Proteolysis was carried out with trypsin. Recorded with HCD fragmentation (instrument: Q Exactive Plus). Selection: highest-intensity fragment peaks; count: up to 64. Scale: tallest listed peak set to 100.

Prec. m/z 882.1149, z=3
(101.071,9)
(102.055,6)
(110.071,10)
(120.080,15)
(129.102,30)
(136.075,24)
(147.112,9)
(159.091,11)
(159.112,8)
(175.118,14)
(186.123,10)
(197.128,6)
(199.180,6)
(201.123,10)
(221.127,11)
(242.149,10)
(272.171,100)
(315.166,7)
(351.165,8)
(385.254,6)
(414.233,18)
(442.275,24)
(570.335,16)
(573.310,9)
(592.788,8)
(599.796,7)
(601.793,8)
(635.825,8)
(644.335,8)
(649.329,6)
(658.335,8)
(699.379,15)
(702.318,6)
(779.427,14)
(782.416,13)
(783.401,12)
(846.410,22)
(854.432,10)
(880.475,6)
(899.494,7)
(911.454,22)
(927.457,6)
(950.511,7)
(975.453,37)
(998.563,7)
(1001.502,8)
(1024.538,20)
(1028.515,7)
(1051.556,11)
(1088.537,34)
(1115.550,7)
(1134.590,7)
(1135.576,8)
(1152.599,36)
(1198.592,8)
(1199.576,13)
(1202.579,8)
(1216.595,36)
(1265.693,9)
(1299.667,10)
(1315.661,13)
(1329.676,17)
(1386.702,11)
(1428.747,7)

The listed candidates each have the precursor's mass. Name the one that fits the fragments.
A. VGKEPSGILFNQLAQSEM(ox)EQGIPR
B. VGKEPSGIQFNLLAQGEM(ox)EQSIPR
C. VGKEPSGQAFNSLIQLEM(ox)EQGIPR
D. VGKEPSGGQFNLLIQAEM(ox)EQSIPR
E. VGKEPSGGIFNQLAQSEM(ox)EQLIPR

C - VGKEPSGQAFNSLIQLEM(ox)EQGIPR.

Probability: 99%
Fragment assignments: y2+ at 272.171, y8+ at 975.453, y10-CH4SO+ at 1152.599, y10+ at 1216.595, y9+ at 1088.537, a2+ at 129.102, y4+ at 442.275, y7+ at 846.410, y8-CH4SO+ at 911.454, y9-CH4SO+ at 1024.538, b4+ at 414.233, y11+ at 1329.676, y5+ at 570.335, y6+ at 699.379, Imm-F at 120.080, y1+ at 175.118, b13+ at 1315.661, y7-CH4SO+ at 782.416, y10-NH3+ at 1199.576, b8+ at 783.401, b9+ at 854.432, internal IQ at 242.149, internal SL at 201.123, internal GK at 186.123, Imm-Q at 101.071, b12+ at 1202.579, b10+ at 1001.502, b12++ at 601.793, b13++ at 658.335, y10-H2O+ at 1198.592, b12-H2O++ at 592.788, b14+ at 1428.747, y10-H2O++ at 599.796, internal GKE at 315.166, b11+ at 1115.550, b13-H2O++ at 649.329, Imm-E at 102.055, y3+ at 385.254